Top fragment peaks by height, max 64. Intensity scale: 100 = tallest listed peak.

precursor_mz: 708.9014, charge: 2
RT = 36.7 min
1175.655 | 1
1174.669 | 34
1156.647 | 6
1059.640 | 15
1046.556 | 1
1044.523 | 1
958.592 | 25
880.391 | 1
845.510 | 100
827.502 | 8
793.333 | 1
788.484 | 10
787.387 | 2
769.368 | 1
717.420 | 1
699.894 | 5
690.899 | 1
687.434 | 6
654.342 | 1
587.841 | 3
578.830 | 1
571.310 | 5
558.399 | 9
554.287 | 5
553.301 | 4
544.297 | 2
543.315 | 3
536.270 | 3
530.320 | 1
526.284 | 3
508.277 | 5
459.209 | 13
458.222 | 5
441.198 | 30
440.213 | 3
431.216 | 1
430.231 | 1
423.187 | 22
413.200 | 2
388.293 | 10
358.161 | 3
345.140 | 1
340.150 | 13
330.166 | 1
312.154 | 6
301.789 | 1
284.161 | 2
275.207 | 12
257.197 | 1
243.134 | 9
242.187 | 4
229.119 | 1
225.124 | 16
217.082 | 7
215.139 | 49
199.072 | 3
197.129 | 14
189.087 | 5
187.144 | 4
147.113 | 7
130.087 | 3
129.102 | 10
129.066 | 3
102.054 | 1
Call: EIDTIGTEGIIKK
Match confidence: confident, 99%
Molecular formula: C62H109N15O22
Theoretical neutral mass: 1415.7872 Da
Mass error: +0.8 ppm
Explained intensity: 81%
Backbone bonds with an ion: 10 of 12
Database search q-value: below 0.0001
From protein: agmatinase (SMACR_04037, A0A8S8ZX87)
Matched peaks:
  147.113 y1+
  275.207 y2+
  388.293 y3+
  558.399 y5+
  687.434 y6+
  788.484 y7+
  845.510 y8+
  958.592 y9+
  1059.640 y10+
  530.320 y10++
  1174.669 y11+
  587.841 y11++
  243.134 b2+
  358.161 b3+
  459.209 b4+
  129.102 y1-H2O+
  130.087 y1-NH3+
  257.197 y2-H2O+
  827.502 y8-H2O+
  1156.647 y11-H2O+
  578.830 y11-H2O++
  225.124 b2-H2O+
  340.150 b3-H2O+
  441.198 b4-H2O+
  554.287 b5-H2O+
  102.054 a1+
  215.139 a2+
  330.166 a3+
  431.216 a4+
  699.894 prec-H2O++
  189.087 int. DT-CO
  199.072 int. DT-H2O
  217.082 int. DT
  229.119 int. ID
  242.187 int. IK
  345.140 int. GTEG

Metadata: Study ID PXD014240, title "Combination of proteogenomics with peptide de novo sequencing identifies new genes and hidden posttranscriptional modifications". The sample originates from Sordaria macrospora. Sample conditions: strain: R19027 (wild type); genotype: wild type; genome: PRJNA391581; material: mycelium; time: 7 days; medium: BMM liquid medium; method: trypsin digestion, pH 8. The peptides result from digestion with trypsin.